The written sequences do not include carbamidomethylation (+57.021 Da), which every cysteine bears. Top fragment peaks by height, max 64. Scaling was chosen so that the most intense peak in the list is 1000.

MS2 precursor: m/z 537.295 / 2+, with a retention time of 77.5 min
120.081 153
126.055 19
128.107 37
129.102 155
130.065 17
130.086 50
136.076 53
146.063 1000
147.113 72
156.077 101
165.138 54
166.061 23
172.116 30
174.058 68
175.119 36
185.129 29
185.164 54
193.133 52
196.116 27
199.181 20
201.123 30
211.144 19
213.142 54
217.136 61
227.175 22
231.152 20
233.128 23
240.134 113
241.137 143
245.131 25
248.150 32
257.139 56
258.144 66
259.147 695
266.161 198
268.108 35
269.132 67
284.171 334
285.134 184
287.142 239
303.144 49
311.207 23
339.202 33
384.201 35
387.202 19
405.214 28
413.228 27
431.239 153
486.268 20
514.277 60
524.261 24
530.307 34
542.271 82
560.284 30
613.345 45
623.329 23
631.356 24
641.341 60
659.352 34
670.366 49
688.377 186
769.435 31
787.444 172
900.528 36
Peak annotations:
| m/z | ion |
|---|---|
| 146.063 | a1 |
| 259.147 | a2 |
| 284.171 | y2 |
| 287.142 | b2 |
| 266.161 | y2-H2O |
| 688.377 | y6 |
| 285.134 | internal FH |
| 787.444 | y7 |
| 129.102 | y1-H2O |
| 431.239 | y3 |
| 120.081 | imm(F) |
| 240.134 | internal VGT-H2O |
| 147.113 | y1 |
| 174.058 | b1 |
| 269.132 | b2-H2O |
| 258.144 | internal VGT |
| 257.139 | internal FH-CO |
| 130.086 | y1-NH3 |
| 670.366 | y6-H2O |
| 613.345 | y5-H2O |
| 900.528 | y8 |
| 384.201 | internal VFH |
| 530.307 | y4 |
| 769.435 | y7-H2O |
| 201.123 | internal TV |
| 405.214 | internal GTVF |
| 413.228 | y3-H2O |
| 631.356 | y5 |
Putative peptide: [Acetyl]-MLVGTVFHK [0.85]; another sequence or form [0.15]
Bonds covered: 8 of 8; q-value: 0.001; Observed mass: 1072.575 Da

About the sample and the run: Digestion protease: trypsin. Data were collected on Q Exactive.